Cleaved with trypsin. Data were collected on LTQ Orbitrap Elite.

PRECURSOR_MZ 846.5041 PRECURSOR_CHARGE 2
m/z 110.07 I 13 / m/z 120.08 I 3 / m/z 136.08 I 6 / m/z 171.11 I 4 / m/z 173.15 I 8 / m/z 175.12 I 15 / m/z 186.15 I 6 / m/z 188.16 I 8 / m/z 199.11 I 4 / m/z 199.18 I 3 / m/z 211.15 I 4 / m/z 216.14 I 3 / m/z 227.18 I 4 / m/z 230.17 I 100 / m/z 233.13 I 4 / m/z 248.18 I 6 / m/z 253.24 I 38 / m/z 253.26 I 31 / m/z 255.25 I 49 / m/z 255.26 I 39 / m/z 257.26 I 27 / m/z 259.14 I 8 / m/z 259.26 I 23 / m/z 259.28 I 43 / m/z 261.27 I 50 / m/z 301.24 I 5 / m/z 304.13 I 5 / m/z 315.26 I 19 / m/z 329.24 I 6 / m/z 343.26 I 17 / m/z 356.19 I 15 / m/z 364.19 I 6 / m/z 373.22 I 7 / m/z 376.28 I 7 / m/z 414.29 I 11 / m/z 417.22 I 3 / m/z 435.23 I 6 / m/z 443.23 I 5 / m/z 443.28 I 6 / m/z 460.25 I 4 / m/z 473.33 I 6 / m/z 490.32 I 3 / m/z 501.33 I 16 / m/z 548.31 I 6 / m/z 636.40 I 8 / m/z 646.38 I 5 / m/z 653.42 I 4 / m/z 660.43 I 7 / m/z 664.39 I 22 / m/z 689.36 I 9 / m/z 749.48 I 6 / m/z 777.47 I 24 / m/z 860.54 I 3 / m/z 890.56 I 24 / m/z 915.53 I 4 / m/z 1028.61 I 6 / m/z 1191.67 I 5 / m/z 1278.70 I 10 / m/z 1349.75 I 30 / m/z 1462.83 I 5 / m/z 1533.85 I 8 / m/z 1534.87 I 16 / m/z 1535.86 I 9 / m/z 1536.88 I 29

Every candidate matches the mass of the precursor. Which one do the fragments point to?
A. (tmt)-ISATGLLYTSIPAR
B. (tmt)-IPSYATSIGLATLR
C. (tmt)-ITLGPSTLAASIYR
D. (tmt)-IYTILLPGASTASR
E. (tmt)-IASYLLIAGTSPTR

The answer is E. For the b and y ions, the match counts are 5 for A, 3 for B, 3 for C, 3 for D and 15 for E.

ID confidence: secure
Identified fragments:
136.08	immonium Y
175.12	y1
230.17	intact tag
259.14	y2-NH3
315.26	a1
343.26	b1
356.19	y3-NH3
364.19	SYL internal
373.22	y3
414.29	b2
435.23	ASYL internal
443.23	y4-NH3
460.25	y4
473.33	a3
501.33	b3
636.40	a4
646.38	b4-H2O
664.39	b4
689.36	y7
749.48	a5
777.47	b5
890.56	b6
915.53	y9
1028.61	y10
1191.67	y11
1278.70	y12
1349.75	y13